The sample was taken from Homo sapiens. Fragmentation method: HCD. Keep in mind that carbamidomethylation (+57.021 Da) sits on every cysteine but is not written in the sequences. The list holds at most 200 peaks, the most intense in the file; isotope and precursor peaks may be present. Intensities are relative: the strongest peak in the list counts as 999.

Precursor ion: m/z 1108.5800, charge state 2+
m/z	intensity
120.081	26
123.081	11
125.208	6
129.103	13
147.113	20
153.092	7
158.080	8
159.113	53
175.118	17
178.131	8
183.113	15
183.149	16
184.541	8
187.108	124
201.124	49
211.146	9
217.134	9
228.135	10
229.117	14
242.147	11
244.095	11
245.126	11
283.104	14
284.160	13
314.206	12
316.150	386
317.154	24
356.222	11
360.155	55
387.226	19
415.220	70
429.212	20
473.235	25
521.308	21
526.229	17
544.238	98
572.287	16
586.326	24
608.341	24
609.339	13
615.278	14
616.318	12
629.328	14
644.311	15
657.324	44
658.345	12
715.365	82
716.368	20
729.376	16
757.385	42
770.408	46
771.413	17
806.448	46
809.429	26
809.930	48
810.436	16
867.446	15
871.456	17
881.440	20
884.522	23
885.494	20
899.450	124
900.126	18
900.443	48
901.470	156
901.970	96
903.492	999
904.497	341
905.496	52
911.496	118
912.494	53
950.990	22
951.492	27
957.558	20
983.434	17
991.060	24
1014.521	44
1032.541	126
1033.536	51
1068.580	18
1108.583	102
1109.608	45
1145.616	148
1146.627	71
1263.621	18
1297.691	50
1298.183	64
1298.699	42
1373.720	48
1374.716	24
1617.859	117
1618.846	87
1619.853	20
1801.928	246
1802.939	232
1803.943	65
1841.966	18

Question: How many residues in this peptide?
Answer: The peptide has 21 residues.

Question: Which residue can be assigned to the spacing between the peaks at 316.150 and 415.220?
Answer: The residue mass of valine (V) is 99.068, which matches the gap of 99.070.

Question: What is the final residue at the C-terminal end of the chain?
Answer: K (lysine).

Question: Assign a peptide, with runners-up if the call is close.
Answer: TVDVPSPFDLLEPPTSGGFLK
Confidence in the match: near certain, 99%

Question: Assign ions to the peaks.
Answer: 120.081 imm(F), 129.103 y1-H2O, 147.113 y1, 183.113 b2-H2O, 201.124 b2, 217.134 int(PF-CO), 229.117 int(DL), 245.126 int(PF), 284.160 int(VPS), 316.150 b3, 317.154 b3 iso1, 360.155 int(PFD), 387.226 a4, 415.220 b4, 429.212 int(PSPF), 521.308 y5, 544.238 int(PSPFD), 586.326 int(PFDLL), 608.341 y6, 657.324 int(PSPFDL), 715.365 int(PFDLLE), 716.368 int(PFDLLE) iso1, 806.448 y8, 809.429 y15++, 809.930 y15++ iso1, 810.436 y15++ iso2, 885.494 y9-H2O, 901.470 y17++, 901.970 y17++ iso1, 903.492 y9, 904.497 y9 iso1, 905.496 y9 iso2, 950.990 y18++, 951.492 y18++ iso1, 1014.521 y10-H2O, 1032.541 y10, 1033.536 y10 iso1, 1108.583 prec++, 1145.616 y11, 1146.627 y11 iso1, 1373.720 y13, 1374.716 y13 iso1, 1617.859 y15, 1801.928 y17, 1802.939 y17 iso1, 1803.943 y17 iso2

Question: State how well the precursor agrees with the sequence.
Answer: Compared with the calculated m/z (1108.5779), the error amounts to +1.9 ppm.